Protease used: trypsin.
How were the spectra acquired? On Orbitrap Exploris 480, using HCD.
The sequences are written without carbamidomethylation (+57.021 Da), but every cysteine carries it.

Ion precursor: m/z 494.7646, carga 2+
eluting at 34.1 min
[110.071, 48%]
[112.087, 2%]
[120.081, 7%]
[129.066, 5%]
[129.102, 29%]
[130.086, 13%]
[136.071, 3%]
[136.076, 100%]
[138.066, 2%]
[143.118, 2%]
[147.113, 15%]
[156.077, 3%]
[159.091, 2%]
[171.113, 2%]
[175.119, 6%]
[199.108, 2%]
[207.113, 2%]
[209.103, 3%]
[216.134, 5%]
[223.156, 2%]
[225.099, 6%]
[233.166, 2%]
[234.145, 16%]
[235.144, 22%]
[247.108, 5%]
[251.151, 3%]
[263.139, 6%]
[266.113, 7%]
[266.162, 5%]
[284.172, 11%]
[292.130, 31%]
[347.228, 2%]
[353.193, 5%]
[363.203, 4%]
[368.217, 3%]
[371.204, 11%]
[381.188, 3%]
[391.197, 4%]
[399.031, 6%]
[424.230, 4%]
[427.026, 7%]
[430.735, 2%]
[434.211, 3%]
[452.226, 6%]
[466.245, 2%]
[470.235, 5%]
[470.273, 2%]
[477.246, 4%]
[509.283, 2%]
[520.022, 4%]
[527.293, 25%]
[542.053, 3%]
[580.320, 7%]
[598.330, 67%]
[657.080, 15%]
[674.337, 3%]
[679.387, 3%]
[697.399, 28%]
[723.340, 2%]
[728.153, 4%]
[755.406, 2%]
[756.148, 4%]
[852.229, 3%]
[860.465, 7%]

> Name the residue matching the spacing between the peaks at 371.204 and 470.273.
The spacing of 99.069 matches valine (V), whose residue mass is 99.068.

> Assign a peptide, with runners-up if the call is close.
GAYVAGVSHK, high, 99%

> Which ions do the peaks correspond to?
immonium H 110.071, b2 129.066, y1-18 129.102, y1-17 130.086, immonium Y 136.076, int VA-28 143.118, y1 147.113, int VA 171.113, int SH 225.099, int YV-28 235.144, int YV 263.139, y2-18 266.162, y2 284.172, b3 292.130, y3-18 353.193, a4 363.203, y3 371.204, int GVSH 381.188, b4 391.197, y8^2 430.735, y4 470.273, y5-18 509.283, y5 527.293, y6-18 580.320, y6 598.330, y7-18 679.387, y7 697.399, y8 860.465

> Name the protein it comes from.
FCD domain-containing protein (GQ588_01130, A0A857DFT6), residues 75 to 84.

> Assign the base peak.
The peak at m/z 136.076 comes from immonium Y, that is, the immonium ion of tyrosine.

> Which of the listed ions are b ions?
b2, b3 and b4.